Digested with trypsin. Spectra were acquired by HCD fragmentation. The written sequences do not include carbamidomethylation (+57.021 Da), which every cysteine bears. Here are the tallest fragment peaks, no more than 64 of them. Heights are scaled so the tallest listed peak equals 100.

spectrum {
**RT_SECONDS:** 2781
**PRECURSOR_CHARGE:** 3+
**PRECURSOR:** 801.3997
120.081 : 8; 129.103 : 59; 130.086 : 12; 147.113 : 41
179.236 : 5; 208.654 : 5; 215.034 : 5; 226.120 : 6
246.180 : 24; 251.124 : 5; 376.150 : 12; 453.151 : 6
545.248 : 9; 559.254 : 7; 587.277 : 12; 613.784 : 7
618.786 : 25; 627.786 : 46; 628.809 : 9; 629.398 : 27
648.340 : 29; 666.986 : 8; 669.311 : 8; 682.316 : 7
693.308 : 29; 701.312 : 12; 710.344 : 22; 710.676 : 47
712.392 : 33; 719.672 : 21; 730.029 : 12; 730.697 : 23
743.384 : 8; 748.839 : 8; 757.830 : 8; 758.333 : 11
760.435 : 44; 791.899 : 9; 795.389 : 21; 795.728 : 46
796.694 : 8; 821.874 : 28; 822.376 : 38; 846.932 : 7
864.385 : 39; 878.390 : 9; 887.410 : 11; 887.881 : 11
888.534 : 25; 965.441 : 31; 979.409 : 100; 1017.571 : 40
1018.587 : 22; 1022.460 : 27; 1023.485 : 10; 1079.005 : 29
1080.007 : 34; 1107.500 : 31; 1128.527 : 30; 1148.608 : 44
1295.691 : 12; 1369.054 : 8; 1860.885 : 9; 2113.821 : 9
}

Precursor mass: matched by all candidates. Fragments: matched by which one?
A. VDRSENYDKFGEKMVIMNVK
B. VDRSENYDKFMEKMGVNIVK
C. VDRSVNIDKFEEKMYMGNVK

B; VDRSENYDKFMEKMGVNIVK.

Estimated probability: 0.99
Assigned peaks: y1 = 147.113, y2 = 246.180, y6 = 629.398, y7 = 760.435, y8 = 888.534, y9 = 1017.571, y10 = 1148.608, y11 = 1295.691, y11++ = 648.340, y12++ = 712.392, y18+++ = 730.029, b5 = 587.277, b6 = 701.312, b7 = 864.385, b8 = 979.409, b9 = 1107.500, b10++ = 627.786, b11++ = 693.308, b12++ = 757.830, b13++ = 821.874, b14++ = 887.410, b16++ = 965.441, b17++ = 1022.460, b18++ = 1079.005, b19++ = 1128.527, y1-H2O = 129.103, y1-NH3 = 130.086, b9-H2O++ = 545.248, b10-H2O++ = 618.786, b12-H2O++ = 748.839, b14-H2O++ = 878.390, parent-H2O+++ = 795.389, parent-NH3+++ = 795.728, F immonium = 120.081, b12++ isotope = 758.333, b13++ isotope = 822.376